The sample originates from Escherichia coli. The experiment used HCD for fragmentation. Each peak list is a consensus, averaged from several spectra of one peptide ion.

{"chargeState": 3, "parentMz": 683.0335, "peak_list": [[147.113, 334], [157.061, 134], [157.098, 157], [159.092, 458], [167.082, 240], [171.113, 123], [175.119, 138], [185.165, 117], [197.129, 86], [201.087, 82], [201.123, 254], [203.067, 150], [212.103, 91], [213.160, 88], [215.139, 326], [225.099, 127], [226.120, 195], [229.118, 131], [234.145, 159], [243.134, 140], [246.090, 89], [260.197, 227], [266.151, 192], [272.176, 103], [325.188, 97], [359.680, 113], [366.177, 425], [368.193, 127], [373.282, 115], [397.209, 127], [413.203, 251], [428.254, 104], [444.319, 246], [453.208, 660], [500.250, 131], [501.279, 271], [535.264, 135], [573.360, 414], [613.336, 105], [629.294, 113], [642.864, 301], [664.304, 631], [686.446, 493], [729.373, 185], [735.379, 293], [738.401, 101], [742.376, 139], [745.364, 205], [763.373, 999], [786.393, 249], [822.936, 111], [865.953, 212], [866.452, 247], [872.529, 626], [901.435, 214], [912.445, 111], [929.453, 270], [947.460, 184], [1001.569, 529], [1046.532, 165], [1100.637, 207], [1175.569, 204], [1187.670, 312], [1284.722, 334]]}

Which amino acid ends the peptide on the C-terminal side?
Lysine (K).

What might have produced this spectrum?
1. DIHSPNVPSVEWIEALLK, probability 0.99

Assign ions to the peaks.
ion	m/z
b7	763.373
b4	453.208
b6	664.304
y7	872.529
y8	1001.569
y6	686.446
immonium W	159.092
b3	366.177
y5	573.360
y1	147.113
y11	1284.722
internal IE-28	215.139
y10	1187.670
y11^2	642.864
a7	735.379
b9-18	929.453
a2	201.123
internal PSVE	413.203
y4	444.319
y2	260.197
y9	1100.637
b7-18	745.364
b11	1175.569
b9	947.460
b10	1046.532
internal IE	243.134
internal WIEA	500.250
b2	229.118
internal HS	225.099
y3	373.282
y7-17^2	428.254
internal PN	212.103
internal VP	197.129
internal EA	201.087

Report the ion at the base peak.
The peak at m/z 763.373 is the ion b7, which here means the first 7 residues (DIHSPNV), charge 1+.

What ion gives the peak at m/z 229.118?
The ion b2 gives the peak at m/z 229.118; it corresponds to the first 2 residues (DI), charge 1+.

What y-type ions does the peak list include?
y1, y2, y3, y4, y5, y6, y7, y8, y9, y10 and y11.